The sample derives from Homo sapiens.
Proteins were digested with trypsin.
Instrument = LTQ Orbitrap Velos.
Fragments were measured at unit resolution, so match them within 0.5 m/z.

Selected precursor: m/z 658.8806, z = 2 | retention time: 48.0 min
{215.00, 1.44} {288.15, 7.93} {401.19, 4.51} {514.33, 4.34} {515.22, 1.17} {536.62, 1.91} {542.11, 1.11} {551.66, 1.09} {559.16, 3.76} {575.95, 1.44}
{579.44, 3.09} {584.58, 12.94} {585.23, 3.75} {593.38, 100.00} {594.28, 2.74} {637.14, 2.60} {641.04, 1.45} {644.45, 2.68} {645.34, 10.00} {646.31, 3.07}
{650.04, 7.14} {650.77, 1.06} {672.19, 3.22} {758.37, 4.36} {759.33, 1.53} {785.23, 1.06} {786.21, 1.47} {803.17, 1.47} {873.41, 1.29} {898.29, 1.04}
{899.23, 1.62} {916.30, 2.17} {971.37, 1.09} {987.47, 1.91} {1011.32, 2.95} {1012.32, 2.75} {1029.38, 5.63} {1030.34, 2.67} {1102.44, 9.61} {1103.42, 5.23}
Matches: {"NTALLAWKMIR": "uncertain"}
Observed mass: 1315.747 Da
Annotated peaks: y(2) (288.15) | b(6) (584.58) | b(9) (1029.38) | y(3)-H2O (401.19) | b(9)-H2O (1011.32) | b(9) iso1 (1030.34)